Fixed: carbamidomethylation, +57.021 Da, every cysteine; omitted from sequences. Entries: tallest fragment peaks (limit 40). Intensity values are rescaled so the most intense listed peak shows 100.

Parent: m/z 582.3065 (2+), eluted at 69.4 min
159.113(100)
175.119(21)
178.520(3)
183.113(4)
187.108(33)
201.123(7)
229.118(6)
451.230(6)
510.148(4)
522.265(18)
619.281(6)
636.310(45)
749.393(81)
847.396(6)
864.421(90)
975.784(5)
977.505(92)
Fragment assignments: y1+ +R at 175.119 | y3+ +FE at 451.230 | y4+ +A at 522.265 | y5+ +N at 636.310 | y6+ +L at 749.393 | y7+ +D at 864.421 | y8+ +L at 977.505 | b2+ +SV at 187.108 | y5-NH3+ at 619.281 | y7-NH3+ at 847.396 | a2+ at 159.113 | internal LD-CO at 201.123 | internal LD at 229.118
Top hit: SVLDLNAFER
Chance of being right: 99%
Calculated mass: 1162.5982 Da | Precursor error: +0.2 ppm | Precursor neutral mass: 1162.598 Da | Specificity: one end was not made by the enzyme | Stretches of unproven order: S1-V2, F8-E9

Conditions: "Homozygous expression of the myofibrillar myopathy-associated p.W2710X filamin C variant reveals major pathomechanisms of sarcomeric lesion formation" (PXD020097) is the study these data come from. Sample source (organism): Mus musculus. Conditions of this sample: material: soleus muscle fiber sarcoplasm, laser-microdissected; extract: tryptic digest. Peptides were produced with trypsin as the protease. Which instrument? Q Exactive.